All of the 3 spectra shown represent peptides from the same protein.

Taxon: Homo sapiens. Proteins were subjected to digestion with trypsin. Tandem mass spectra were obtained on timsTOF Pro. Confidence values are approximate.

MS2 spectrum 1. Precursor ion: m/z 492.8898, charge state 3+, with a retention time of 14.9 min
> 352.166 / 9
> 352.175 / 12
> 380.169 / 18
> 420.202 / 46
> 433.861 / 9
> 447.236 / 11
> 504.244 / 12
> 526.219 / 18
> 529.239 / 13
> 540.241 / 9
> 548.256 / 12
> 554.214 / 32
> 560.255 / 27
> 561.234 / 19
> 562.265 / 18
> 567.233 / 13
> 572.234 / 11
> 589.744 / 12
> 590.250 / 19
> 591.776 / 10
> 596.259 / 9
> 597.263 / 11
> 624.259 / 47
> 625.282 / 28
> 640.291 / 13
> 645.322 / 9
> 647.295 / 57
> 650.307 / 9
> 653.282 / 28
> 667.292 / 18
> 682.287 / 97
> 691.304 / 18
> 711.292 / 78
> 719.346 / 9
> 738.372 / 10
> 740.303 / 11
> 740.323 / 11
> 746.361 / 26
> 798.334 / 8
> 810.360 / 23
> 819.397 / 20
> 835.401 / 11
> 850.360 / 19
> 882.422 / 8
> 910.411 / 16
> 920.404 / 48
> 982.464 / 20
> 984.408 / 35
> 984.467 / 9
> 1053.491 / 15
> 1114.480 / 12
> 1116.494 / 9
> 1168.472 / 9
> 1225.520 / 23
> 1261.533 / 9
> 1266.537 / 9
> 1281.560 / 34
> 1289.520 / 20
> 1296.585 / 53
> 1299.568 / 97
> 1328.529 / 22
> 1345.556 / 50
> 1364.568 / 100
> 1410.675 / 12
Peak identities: 380.169 (internal GQGH), 420.202 (y4), 529.239 (b10++), 561.234 (y10++), 567.233 (y5), 589.744 (y11++), 624.259 (y6), 647.295 (y7-CH4SO), 667.292 (b6), 682.287 (y13++), 711.292 (y7), 746.361 (y8-CH4SO), 810.360 (y8), 835.401 (b8-H2O), 882.422 (a9), 910.411 (b9), 920.404 (y9-CH4SO), 984.408 (y9), 1114.480 (b11), 1289.520 (y12-NH3), 1299.568 (y13-CH4SO), 1345.556 (y13-H2O)
Candidate peptides: {"IGQGHC(pam)VSGM(ox)GMGR": "near certain, 98%"}

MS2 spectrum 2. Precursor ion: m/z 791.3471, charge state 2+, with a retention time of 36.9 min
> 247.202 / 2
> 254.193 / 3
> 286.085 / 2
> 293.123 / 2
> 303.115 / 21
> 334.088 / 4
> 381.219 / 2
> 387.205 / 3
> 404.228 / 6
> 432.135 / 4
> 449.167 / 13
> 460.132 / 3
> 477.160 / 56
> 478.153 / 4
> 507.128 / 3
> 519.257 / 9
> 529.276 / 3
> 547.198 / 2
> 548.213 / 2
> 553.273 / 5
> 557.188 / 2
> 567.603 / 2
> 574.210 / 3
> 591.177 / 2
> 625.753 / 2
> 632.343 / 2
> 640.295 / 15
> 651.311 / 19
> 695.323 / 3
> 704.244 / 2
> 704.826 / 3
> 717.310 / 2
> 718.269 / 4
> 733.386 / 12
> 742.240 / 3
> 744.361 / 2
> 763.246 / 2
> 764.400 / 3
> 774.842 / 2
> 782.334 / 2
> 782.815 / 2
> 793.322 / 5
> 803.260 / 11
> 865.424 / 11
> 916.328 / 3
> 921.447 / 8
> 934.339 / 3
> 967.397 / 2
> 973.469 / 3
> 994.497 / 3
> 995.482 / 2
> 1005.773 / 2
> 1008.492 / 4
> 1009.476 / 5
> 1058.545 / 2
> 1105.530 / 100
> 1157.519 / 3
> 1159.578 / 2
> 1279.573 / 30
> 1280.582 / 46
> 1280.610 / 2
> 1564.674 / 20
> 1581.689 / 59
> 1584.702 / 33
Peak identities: 286.085 (b2-NH3), 303.115 (b2), 387.205 (y4-NH3), 404.228 (y4), 449.167 (a3), 460.132 (b3-NH3), 477.160 (b3), 519.257 (y5), 553.273 (y11++), 557.188 (b4-NH3), 574.210 (b4), 632.343 (y6), 640.295 (y12++), 695.323 (y13-H2O++), 718.269 (b6), 733.386 (y7), 782.334 (prec-H2O++), 921.447 (y9), 1008.492 (y10), 1105.530 (y11), 1279.573 (y12), 1280.582 (y12 M+1), 1581.689 (prec)
Candidate peptides: {"C(pam)QC(pam)PSGMTLDATGR": "near certain, 99%"}

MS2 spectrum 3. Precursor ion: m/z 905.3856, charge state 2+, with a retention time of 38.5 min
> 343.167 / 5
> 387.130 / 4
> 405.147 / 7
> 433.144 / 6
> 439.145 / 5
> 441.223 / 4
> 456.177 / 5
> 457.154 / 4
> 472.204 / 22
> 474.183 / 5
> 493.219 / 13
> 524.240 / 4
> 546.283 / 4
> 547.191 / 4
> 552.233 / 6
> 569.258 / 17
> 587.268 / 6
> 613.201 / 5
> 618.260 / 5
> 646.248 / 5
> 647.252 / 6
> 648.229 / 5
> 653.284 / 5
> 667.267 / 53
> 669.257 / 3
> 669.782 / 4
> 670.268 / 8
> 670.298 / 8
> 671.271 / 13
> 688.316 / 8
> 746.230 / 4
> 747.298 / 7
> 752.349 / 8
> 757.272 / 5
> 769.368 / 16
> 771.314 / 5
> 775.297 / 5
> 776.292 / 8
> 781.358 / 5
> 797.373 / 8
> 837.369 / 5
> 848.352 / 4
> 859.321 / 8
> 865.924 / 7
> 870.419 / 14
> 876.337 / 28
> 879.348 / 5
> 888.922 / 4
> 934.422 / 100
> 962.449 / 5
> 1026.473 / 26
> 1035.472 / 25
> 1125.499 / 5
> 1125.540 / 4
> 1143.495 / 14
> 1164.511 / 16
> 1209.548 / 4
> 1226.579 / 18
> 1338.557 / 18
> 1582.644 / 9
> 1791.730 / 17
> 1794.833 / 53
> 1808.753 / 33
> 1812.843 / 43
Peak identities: 472.204 (b4), 493.219 (y4), 646.248 (b5), 667.267 (y5), 669.782 (y11++), 747.298 (a6), 775.297 (b6), 837.369 (y7), 870.419 (y8-CH4SO), 876.337 (b7), 934.422 (y8), 1035.472 (y9), 1143.495 (b10), 1164.511 (y10), 1338.557 (y11)
Candidate peptides: {"DINEC(pam)ETPGIC(pam)M(ox)NGR": "near certain, 99%"}

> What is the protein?
Fibrillin-1 (FBN1, P35555).